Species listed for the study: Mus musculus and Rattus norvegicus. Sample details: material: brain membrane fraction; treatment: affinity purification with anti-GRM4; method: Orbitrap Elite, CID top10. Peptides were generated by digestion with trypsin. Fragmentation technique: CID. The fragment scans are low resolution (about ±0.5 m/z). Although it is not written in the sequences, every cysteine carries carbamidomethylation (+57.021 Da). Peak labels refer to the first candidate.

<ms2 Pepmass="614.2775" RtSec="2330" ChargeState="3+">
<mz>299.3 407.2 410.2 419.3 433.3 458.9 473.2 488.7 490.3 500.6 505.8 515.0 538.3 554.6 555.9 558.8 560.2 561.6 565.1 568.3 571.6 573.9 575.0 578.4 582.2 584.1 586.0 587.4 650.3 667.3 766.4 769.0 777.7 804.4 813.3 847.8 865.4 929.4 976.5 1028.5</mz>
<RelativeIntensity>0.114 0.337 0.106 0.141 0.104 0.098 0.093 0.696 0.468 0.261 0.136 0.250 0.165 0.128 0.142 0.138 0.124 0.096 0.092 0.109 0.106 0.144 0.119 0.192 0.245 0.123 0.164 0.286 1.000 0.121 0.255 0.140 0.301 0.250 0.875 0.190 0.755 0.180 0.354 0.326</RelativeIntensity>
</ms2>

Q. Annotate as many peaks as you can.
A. 407.2 y7 2+, 433.3 y4, 488.7 y8 2+, 490.3 y5, 505.8 b9-H2O 2+, 515.0 b9 2+, 538.3 y9 2+, 568.3 a5, 578.4 b5-H2O, 587.4 b10-H2O 2+, 650.3 y6, 667.3 b11-H2O 2+, 766.4 b7, 769.0 b13 2+, 804.4 b14 2+, 813.3 y7, 847.8 b15 2+, 865.4 b8, 976.5 y8, 1028.5 b9

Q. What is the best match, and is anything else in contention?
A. VEHDDLGVYYCGQASK 99%

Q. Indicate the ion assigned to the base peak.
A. The peak at m/z 650.3 is the ion y6, which here means the last 6 residues (CGQASK), charge 1+.